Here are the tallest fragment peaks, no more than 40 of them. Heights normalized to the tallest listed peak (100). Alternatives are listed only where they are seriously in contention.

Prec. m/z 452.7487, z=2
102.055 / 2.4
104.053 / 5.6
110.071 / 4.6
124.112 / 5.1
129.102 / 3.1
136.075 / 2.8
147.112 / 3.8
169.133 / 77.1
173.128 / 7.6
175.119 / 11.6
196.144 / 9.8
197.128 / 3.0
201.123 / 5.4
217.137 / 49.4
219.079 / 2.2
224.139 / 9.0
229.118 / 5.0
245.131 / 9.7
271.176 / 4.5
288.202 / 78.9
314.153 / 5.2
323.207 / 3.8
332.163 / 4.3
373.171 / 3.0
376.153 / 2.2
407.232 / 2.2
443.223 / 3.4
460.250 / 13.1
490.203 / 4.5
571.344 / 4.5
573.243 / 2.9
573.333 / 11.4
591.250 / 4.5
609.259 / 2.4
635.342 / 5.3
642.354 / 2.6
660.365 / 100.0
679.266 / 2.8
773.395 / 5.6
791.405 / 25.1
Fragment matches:
* 175.119 = y1 +R
* 288.202 = y2 +I
* 460.250 = y4 +GD
* 573.333 = y5 +L
* 660.365 = y6 +S
* 791.405 = y7 +M
* 245.131 = b2 +LM
* 332.163 = b3 +S
* 271.176 = y2-NH3
* 443.223 = y4-NH3
* 642.354 = y6-H2O
* 773.395 = y7-H2O
* 314.153 = b3-H2O
* 217.137 = a2
* 173.128 = SL-CO internal
* 201.123 = SL internal
* 219.079 = MS internal
* 229.118 = DI internal
* 373.171 = SLGD internal
* 104.053 = imm(M)
Likeliest peptide: LMSLGDIR (very high, 99%)
Calculated monoisotopic mass: 903.4848 Da; Share of listed intensity explained: 69%; Backbone bonds with an ion: 6 of 7; Protein: Dystonin (DST, Q03001); Position in protein: 5851-5858; Neutral mass: 903.483 Da; Order not shown by the fragments: G5-D6

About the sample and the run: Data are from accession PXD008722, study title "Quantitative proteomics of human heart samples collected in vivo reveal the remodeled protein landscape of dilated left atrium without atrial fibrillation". The sample is from Homo sapiens. Experimental condition: material: right atrium biopsy; clinical group: mitral valve regurgitation; fraction: 11. The protease here was trypsin. MS2 spectra: HCD, acquired on Q Exactive.